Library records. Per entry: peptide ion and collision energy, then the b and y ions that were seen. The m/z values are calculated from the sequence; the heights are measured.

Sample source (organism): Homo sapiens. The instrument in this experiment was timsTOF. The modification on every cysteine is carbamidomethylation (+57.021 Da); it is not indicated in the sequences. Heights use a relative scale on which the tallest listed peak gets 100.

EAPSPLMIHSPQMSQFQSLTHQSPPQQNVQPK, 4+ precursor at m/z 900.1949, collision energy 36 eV
385.172 ... 81 = b4
518.283 ... 100 = y9(2+)
580.792 ... 53 = b11(2+)
585.336 ... 69 = y5
726.349 ... 64 = b7
841.453 ... 58 = y7
844.939 ... 80 = y15(2+)
891.421 ... 21 = b16(2+)
938.505 ... 25 = y8
976.492 ... 46 = b9
1046.532 ... 46 = y18(2+)
1063.524 ... 53 = b10
1122.590 ... 59 = y10
1282.107 ... 78 = b23(2+)

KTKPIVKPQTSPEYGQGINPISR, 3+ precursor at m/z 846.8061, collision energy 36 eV
358.245 ... 76 = b3
586.331 ... 38 = y5
604.872 ... 100 = b11(2+)
665.841 ... 70 = y12(2+)
667.450 ... 41 = b6
795.545 ... 11 = b7
799.451 ... 49 = b14(2+)
1091.087 ... 97 = y20(2+)
1330.675 ... 57 = y12

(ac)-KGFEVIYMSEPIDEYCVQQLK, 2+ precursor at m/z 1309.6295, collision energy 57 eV
388.255 ... 66 = y3
516.314 ... 100 = y4
615.382 ... 50 = y5
775.413 ... 29 = y6
1067.519 ... 50 = y8
1392.683 ... 20 = y11
1521.725 ... 43 = y12

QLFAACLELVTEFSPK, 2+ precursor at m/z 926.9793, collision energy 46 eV
244.166 ... 100 = y2
389.218 ... 80 = b3
531.293 ... 70 = b5
607.309 ... 43 = y5
691.323 ... 47 = b6
708.356 ... 33 = y6
807.425 ... 72 = y7
920.509 ... 55 = y8
933.450 ... 19 = b8
1049.551 ... 49 = y9
1162.635 ... 34 = y10
1322.666 ... 69 = y11
1375.693 ... 58 = b12

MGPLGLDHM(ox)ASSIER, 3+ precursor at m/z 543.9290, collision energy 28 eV
286.122 ... 27 = b3
411.202 ... 25 = b8(2+)
531.238 ... 66 = y9(2+)
587.780 ... 30 = y10(2+)
591.310 ... 36 = y5
616.290 ... 44 = y11(2+)
662.347 ... 50 = y6
663.813 ... 27 = b13(2+)
672.832 ... 100 = y12(2+)
721.359 ... 40 = y13(2+)
728.334 ... 52 = b14(2+)
749.870 ... 74 = y14(2+)
809.382 ... 48 = y7
946.441 ... 5 = y8
1061.468 ... 12 = y9

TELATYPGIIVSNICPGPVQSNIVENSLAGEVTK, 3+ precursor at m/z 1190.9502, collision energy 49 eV
344.182 ... 34 = b3
347.229 ... 28 = y3
415.219 ... 29 = b4
476.271 ... 20 = y4
516.266 ... 31 = b5
533.293 ... 41 = y5
573.804 ... 75 = y11(2+)
604.330 ... 19 = y6
679.330 ... 41 = b6
717.414 ... 13 = y7
776.383 ... 13 = b7
794.912 ... 76 = y15(2+)
804.446 ... 49 = y8
833.404 ... 33 = b8
892.973 ... 28 = y17(2+)
918.489 ... 32 = y9
921.484 ... 35 = y18(2+)
946.488 ... 31 = b9
970.010 ... 100 = y19(2+)
1047.532 ... 47 = y10
1050.026 ... 53 = y20(2+)
1059.572 ... 33 = b10
1106.568 ... 65 = y21(2+)
1146.600 ... 7 = y11
1158.641 ... 11 = b11
1207.105 ... 53 = y23(2+)
1256.639 ... 56 = y24(2+)
1446.760 ... 32 = y28(2+)
1460.759 ... 34 = y14
1528.292 ... 22 = y29(2+)

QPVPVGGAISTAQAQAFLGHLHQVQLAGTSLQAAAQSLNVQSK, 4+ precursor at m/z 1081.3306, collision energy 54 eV
452.248 ... 100 = y8(2+)
487.767 ... 52 = y9(2+)
575.315 ... 68 = y5
688.399 ... 55 = y6
775.431 ... 89 = y7
903.489 ... 72 = y8
974.527 ... 43 = y9
1045.564 ... 44 = y10
1116.601 ... 50 = y11
1196.651 ... 54 = y23(2+)
1244.659 ... 32 = y12

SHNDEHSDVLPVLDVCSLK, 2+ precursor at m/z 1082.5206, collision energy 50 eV
454.168 ... 69 = b4
507.260 ... 66 = y4
583.211 ... 14 = b5
606.328 ... 100 = y5
720.270 ... 63 = b6
807.302 ... 65 = b7
834.439 ... 78 = y7
933.507 ... 65 = y8
1021.397 ... 34 = b9
1134.481 ... 43 = b10
1143.644 ... 23 = y10
1242.713 ... 51 = y11